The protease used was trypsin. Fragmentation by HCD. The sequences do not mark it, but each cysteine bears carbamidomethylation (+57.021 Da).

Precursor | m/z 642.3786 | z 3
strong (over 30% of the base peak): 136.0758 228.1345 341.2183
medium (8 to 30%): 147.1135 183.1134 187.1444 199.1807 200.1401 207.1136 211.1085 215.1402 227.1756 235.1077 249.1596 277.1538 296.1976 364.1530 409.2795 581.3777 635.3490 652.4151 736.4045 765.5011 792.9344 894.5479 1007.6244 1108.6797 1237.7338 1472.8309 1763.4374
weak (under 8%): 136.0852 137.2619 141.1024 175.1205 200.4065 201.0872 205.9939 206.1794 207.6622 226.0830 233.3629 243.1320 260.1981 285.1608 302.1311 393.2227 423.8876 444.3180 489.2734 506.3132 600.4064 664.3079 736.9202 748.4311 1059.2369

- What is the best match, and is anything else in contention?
  INLIYAETIEIAHALLK
Confidence in the match: 99%
Other contenders: none

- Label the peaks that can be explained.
    136.0758 Imm-Y
  147.1135 y1
  187.1444 y3 2+
  199.1807 int LI-CO
  200.1401 a2
  201.0872 int AE
  207.1136 int YA-CO
  211.1085 b2-NH3
  215.1402 int TI
  227.1756 int LI
  228.1345 b2
  235.1077 int YA
  243.1320 int IE
  249.1596 int IY-CO
  260.1981 y2
  277.1538 int IY
  341.2183 b3
  364.1530 int YAE
  393.2227 int IAHA
  444.3180 y4
  581.3777 y5
  652.4151 y6
  736.4045 y13 2+
  765.5011 y7
  894.5479 y8
  1007.6244 y9
  1108.6797 y10
  1237.7338 y11

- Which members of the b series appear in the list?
  b2 and b3.

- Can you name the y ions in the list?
  y1, y2, y3, y4, y5, y6, y7, y8, y9, y10, y11 and y13.

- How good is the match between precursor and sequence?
  Calc. m/z 642.3751, error +5.5 ppm.